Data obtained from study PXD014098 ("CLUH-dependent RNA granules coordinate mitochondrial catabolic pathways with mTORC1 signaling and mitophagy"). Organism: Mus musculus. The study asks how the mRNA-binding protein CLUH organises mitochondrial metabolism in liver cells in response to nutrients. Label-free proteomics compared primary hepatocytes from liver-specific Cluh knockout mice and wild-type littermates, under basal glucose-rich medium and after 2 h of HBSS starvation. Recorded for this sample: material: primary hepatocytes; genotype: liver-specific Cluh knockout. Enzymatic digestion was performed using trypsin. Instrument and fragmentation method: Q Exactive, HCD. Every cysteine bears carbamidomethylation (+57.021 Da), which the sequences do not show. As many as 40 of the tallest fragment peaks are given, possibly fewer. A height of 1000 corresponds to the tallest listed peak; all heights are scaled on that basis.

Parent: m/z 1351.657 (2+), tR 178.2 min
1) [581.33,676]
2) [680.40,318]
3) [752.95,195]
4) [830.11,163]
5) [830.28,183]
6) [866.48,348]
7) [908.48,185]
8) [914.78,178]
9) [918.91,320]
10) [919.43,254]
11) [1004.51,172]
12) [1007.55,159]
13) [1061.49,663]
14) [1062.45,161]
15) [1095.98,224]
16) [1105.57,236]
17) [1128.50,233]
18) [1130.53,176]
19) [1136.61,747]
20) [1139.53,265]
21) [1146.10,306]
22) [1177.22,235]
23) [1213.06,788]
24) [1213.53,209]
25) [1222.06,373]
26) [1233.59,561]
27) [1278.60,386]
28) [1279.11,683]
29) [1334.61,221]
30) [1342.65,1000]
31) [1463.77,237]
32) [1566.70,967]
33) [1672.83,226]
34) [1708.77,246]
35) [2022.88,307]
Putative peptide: VHGLEIQGRDCGEDAAQWVSSFLK - good
Modified residues: only the fixed ones
Monoisotopic mass: 2701.2918 Da
Cleavages seen: 9 of 23
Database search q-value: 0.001
Protein's organism: Mus musculus
Residues the ladder does not order: V1-H2, G3-D10, C11-D14, S20-F22
Marked peaks: 581.33 y5; 680.40 y6; 866.48 y7; 1136.61 y10; 1233.59 y22(2+); 1105.57 b10; 1566.70 b14; 1708.77 b16; 918.91 b17(2+); 2022.88 b18; 1061.49 b19(2+); 1222.06 b22(2+); 1278.60 b23(2+); 1139.53 b21-H2O(2+); 1213.06 b22-H2O(2+); 1213.53 b22-NH3(2+); 1342.65 precursor-H2O(2+); 1279.11 b23(2+)+i